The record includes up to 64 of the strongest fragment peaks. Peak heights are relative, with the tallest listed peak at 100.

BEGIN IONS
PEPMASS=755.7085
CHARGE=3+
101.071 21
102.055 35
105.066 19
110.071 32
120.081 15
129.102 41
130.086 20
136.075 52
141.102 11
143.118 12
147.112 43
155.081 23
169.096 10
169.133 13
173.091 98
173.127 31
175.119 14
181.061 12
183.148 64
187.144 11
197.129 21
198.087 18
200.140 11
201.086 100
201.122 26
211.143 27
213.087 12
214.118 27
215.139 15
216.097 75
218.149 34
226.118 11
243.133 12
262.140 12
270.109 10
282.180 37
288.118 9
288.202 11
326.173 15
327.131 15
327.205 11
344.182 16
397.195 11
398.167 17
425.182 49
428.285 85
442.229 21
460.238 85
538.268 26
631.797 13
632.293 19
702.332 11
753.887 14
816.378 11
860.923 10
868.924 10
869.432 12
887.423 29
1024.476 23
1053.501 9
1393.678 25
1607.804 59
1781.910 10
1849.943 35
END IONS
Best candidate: AESQLETLLQQHANNQPTDK [99%]
Mods: none
Chemical formula: C94H153N29O36
Calculated mass: 2264.1033 Da
Mass error: +0.2 ppm
Explained intensity: 58%
Backbone bonds with an ion: 14 of 19
Order taken from the database: A1-E2, L9-Q11, N15-Q16, P17-T18
Labelled peaks:
147.112 y(1)
262.140 y(2)
460.238 y(4)
702.332 y(6)
816.378 y(7)
887.423 y(8)
1024.476 y(9)
1393.678 y(12)
753.887 y(13)(2+)
1607.804 y(14)
868.924 y(15)(2+)
1849.943 y(16)
201.086 b(2)
288.118 b(3)
129.102 y(1)-18
130.086 y(1)-17
442.229 y(4)-18
631.797 y(11)-18(2+)
632.293 y(11)-17(2+)
270.109 b(3)-18
398.167 b(4)-18
173.091 a(2)
187.144 int. TL-28
197.129 int. TL-18
198.087 int. SQ-18
215.139 int. TL
216.097 int. SQ
226.118 int. QP
243.133 int. LE
344.182 int. LET
101.071 immonium Q
102.055 immonium E
110.071 immonium H
869.432 y(15)(2+) isotope

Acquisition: The proteins underwent trypsin digestion. Which instrument? Q Exactive. The software merged each recognised isotope cluster into one peak at charge 1.